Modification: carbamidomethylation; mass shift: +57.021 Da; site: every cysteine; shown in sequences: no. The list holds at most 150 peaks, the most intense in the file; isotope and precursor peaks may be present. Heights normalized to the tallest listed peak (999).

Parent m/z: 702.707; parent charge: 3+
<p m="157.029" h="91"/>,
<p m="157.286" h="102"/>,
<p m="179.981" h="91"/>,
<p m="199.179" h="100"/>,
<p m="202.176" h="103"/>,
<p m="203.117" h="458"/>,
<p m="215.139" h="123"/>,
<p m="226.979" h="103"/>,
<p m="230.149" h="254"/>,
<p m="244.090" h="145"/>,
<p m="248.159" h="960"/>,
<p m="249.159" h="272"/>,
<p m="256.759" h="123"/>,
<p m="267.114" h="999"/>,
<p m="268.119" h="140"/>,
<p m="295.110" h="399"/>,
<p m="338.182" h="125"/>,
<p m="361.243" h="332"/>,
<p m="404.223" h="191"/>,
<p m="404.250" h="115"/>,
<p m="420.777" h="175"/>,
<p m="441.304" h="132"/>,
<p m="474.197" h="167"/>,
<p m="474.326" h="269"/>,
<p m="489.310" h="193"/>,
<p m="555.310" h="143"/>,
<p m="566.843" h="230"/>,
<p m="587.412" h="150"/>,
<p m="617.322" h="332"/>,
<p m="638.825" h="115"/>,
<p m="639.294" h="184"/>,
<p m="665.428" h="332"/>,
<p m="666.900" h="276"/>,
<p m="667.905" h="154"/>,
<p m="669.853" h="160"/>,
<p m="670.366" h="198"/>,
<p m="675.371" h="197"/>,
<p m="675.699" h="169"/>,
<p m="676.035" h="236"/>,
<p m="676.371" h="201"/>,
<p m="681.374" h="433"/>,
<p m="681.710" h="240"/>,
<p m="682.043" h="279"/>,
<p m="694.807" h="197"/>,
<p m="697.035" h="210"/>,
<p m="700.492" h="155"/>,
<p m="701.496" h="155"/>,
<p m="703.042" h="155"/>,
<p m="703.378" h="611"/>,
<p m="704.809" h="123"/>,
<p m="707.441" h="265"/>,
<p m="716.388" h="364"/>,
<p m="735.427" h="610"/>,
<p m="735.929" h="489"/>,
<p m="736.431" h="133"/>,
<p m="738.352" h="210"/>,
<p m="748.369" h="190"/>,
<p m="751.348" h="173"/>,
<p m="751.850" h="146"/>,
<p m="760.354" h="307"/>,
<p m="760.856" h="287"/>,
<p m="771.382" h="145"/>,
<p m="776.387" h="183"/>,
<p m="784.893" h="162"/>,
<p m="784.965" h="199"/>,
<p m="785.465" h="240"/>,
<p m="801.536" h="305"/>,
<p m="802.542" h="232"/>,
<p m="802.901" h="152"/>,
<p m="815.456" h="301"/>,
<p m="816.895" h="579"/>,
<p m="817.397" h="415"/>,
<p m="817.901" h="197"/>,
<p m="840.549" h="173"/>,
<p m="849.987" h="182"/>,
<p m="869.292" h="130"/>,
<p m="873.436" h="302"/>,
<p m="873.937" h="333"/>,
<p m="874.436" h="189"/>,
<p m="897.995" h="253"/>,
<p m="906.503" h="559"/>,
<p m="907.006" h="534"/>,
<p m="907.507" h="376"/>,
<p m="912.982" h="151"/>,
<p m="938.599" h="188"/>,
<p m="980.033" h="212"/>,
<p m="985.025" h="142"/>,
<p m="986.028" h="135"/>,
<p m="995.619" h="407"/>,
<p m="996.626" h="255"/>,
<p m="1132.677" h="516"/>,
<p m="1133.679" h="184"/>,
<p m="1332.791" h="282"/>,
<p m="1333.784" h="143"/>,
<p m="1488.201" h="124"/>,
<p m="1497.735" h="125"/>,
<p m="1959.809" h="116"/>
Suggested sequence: M(ox)FNEVHSIHGHTLLLITK - 99%
Modifications: oxidation on M1
Molecular formula: C95H152N26O26S
Calculated monoisotopic mass: 2105.1092 Da
Fragment matches: int(TL) 215.139, y2-H2O 230.149, int(NE) 244.090, y2 248.159, a2 267.114, a2 isotope 268.119, b2 295.110, int(HSI) 338.182, y3 361.243, int(TLLL) 441.304, b4-CH4SO 474.197, y4 474.326, y9-H2O++ 489.310, y10++ 566.843, y5 587.412, y12++ 666.900, p-CH4SO+++ 681.374, p-CH4SO+++ isotope 681.710, p-CH4SO+++ 2nd isotope 682.043, b12-H2O++ 694.807, p-NH3+++ 697.035, y6 700.492, y13++ 735.427, y13++ isotope 735.929, y13++ 2nd isotope 736.431, b13-H2O++ 751.348, b13-H2O++ isotope 751.850, b13++ 760.354, b13++ isotope 760.856, y14++ 784.965, y14++ isotope 785.465, y7 801.536, y7 isotope 802.542, b14++ 816.895, b14++ isotope 817.397, b14++ 2nd isotope 817.901, b15++ 873.436, b15++ isotope 873.937, b15++ 2nd isotope 874.436, y16-NH3++ 897.995, y16++ 906.503, y16++ isotope 907.006, y16++ 2nd isotope 907.507, y8 938.599, y17++ 980.033, y9 995.619, y9 isotope 996.626, y10 1132.677, y10 isotope 1133.679, y12 1332.791, y12 isotope 1333.784

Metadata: Digested with trypsin. These are HCD spectra acquired on Orbitrap Fusion Lumos.